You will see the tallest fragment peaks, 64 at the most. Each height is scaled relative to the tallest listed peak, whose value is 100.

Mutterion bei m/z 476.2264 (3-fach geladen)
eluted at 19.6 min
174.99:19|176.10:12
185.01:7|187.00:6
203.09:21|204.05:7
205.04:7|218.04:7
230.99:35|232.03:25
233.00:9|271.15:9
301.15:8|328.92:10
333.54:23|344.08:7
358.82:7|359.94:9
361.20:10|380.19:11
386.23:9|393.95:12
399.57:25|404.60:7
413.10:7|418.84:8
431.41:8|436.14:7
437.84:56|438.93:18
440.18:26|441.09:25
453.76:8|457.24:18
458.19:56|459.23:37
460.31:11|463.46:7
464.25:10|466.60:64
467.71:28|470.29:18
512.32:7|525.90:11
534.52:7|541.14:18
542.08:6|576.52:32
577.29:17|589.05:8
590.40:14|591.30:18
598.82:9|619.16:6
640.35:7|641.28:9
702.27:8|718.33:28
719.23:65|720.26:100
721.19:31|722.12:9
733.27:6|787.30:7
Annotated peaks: y4 (541.14); y4^2 (271.15); y5 (640.35); y10^2 (598.82); y11^3 (437.84); b2 (230.99); b5 (619.16); b6^2 (358.82); b7 (787.30); b9^2 (512.32); b10^2 (576.52); b11^2 (641.28); y3-H2O (386.23); y4 isotope (542.08)
Sequence: DDKEMPAVHEQK, 99%
Molecular formula: C59H95N17O22S
Calculated monoisotopic mass: 1425.6558 Da
Error: +1.1 ppm
Bond coverage: 9 of 11
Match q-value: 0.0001
Order not shown by the fragments: K3-M5

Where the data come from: Digestion: trypsin. Fragmented using CID. Fragment tolerance: 0.5 m/z.